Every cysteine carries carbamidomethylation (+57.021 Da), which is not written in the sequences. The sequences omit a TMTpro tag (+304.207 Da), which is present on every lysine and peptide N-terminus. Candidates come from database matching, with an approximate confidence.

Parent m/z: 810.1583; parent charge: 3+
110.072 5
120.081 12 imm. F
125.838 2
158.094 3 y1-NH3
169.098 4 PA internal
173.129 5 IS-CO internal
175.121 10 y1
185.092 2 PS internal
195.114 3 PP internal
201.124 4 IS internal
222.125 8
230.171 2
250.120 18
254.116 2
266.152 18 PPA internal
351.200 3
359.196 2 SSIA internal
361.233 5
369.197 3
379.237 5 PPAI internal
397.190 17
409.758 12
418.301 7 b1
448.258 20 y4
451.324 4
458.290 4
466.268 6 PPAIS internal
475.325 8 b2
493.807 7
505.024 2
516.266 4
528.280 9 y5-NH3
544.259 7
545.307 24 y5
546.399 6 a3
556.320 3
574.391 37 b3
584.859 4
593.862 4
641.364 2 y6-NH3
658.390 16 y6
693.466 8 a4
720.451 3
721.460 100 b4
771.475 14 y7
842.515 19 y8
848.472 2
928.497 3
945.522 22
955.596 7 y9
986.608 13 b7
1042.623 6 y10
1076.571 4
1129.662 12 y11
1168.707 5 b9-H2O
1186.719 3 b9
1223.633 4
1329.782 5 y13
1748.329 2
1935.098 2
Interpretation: IGVFPPAISISSIALLPSSVR (confidence 99%)
Explained intensity: 71%
Cleavages seen: 16 of 20
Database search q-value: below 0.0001
Organism: Mus musculus
Stretches of unproven order: P5-A7, S18-V20

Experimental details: Material from Mus musculus was analysed. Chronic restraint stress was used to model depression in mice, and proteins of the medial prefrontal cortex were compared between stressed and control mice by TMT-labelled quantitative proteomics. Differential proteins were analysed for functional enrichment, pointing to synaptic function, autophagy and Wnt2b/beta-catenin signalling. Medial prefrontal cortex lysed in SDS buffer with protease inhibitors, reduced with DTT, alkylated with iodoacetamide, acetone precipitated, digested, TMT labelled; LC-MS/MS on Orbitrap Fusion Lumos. Sample conditions: material: medial prefrontal cortex. The peptides come from proteins digested with trypsin. Instrument of acquisition: Orbitrap Fusion Lumos.